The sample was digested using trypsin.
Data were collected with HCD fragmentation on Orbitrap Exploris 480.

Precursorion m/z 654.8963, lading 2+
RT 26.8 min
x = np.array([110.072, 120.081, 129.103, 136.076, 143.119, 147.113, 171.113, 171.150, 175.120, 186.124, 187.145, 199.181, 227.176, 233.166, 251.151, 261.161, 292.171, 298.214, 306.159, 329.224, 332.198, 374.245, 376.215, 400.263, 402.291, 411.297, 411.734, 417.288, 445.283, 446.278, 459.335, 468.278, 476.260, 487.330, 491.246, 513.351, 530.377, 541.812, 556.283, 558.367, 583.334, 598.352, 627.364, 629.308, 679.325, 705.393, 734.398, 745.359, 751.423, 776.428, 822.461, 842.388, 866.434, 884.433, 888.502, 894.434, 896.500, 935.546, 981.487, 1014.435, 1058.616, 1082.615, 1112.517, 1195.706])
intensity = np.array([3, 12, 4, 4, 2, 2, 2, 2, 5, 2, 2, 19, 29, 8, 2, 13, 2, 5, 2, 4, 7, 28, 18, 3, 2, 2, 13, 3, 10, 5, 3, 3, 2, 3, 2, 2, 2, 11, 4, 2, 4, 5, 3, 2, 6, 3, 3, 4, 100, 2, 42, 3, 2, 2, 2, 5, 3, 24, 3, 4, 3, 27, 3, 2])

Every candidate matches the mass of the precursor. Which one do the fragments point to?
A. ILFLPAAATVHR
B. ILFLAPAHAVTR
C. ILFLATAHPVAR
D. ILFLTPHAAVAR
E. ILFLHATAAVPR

B, peptide ILFLAPAHAVTR. The matched b and y ions number 13 for A, 17 for B, 15 for C, 12 for D and 12 for E.

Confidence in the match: near certain, 99%
Peak annotations: [(110.072, "imm(H)"), (120.081, "imm(F)"), (143.119, "int AV-28"), (171.113, "int AV"), (175.120, "y1"), (199.181, "a2"), (227.176, "b2"), (233.166, "int LF-28"), (261.161, "int LF"), (306.159, "int PAH"), (332.198, "int FLA"), (374.245, "b3"), (376.215, "y7(2+)"), (411.734, "y8(2+)"), (445.283, "int LFLA"), (446.278, "y4"), (459.335, "a4"), (468.278, "y9(2+)"), (476.260, "int PAHAV"), (487.330, "b4"), (541.812, "y10(2+)"), (558.367, "b5"), (583.334, "y5"), (598.352, "y11(2+)"), (734.398, "y7-17"), (751.423, "y7"), (822.461, "y8"), (935.546, "y9"), (1082.615, "y10"), (1195.706, "y11")]